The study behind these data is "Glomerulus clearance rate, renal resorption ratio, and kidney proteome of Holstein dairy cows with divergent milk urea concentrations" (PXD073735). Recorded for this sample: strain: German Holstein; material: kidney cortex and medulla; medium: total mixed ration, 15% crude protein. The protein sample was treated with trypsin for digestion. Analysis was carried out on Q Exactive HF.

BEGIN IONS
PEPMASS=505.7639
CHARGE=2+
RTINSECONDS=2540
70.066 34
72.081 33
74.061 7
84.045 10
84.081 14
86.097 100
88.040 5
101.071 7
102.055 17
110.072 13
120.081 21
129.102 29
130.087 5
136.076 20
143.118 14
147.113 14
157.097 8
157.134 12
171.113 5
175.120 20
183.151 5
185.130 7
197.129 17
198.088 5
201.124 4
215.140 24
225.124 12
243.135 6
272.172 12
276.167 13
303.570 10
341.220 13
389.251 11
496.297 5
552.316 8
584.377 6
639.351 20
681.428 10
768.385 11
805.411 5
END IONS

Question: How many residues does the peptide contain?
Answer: Peptide length = 8 residues.

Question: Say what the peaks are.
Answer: 175.120 -> y1 +R, 276.167 -> y2 +T, 389.251 -> y3 +I, 552.316 -> y4 +Y, 639.351 -> y5 +S, 768.385 -> y6 +E, 243.135 -> b2 +EL, 225.124 -> b2-H2O, 102.055 -> a1, 215.140 -> a2, 74.061 -> immonium T, 84.045 -> immonium E-H2O, 86.097 -> immonium L/I, 136.076 -> immonium Y

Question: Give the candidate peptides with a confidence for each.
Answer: ELESYITR (90%)

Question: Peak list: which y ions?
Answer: y1, y2, y3, y4, y5 and y6.

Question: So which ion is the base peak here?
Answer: The peak at m/z 86.097 is immonium L/I: the immonium ion of leucine or isoleucine.

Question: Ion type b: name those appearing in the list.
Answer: b2.

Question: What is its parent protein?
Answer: Nesprin-2 (SYNE2, F1MF78), residues 860 to 867.